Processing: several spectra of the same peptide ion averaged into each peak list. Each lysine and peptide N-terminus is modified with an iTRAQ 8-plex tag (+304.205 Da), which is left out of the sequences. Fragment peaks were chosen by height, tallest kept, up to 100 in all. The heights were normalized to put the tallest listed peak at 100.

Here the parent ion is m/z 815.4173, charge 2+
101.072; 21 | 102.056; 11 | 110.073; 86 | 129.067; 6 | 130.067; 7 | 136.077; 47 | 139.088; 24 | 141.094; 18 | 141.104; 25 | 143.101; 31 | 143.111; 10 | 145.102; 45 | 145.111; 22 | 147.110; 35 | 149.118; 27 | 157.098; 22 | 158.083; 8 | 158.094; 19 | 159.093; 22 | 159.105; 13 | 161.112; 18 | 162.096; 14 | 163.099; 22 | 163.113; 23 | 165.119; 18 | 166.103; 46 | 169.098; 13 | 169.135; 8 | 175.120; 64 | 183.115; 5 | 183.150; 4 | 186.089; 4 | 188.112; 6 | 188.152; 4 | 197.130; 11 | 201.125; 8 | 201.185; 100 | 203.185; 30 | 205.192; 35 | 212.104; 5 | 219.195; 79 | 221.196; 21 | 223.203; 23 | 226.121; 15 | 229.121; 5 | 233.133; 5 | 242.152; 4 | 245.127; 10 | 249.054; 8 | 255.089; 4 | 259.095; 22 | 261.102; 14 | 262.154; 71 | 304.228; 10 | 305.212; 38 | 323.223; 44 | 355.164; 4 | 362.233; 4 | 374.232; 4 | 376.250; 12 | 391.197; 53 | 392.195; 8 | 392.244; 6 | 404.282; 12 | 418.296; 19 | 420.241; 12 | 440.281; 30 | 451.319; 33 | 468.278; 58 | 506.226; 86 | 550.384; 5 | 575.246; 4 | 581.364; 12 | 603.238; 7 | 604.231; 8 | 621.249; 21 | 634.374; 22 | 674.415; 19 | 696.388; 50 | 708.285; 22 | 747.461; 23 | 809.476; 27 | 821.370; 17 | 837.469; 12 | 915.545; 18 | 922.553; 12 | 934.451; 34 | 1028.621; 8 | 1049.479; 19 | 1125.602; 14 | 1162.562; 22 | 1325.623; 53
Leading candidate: YLDLISN[Deamidated]DESR
Confidence in the match: 99%
Alternative assignments: none close
Protein: Lysine--tRNA ligase (lysS, P0A8N3)
Residues: 171-181
Residues the ladder does not order: none
Peak labels: 506.226 = y4, 262.154 = y2, 175.120 = y1, 468.278 = b1, 391.197 = y3, 696.388 = b3, 136.077 = immonium Y, 305.212 = intact tag, 934.451 = y8, 440.281 = a1, 809.476 = b4, 1162.562 = y10, 708.285 = y6, 621.249 = y5, 158.094 = y1-NH3, 1049.479 = y9, 821.370 = y7, 922.553 = b5, 581.364 = b2, 102.056 = immonium E, 245.127 = y2-NH3, 392.195 = y3 isotope, 604.231 = y5-NH3, 603.238 = y5-H2O

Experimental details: Origin (species): Escherichia coli. Fragmented by HCD.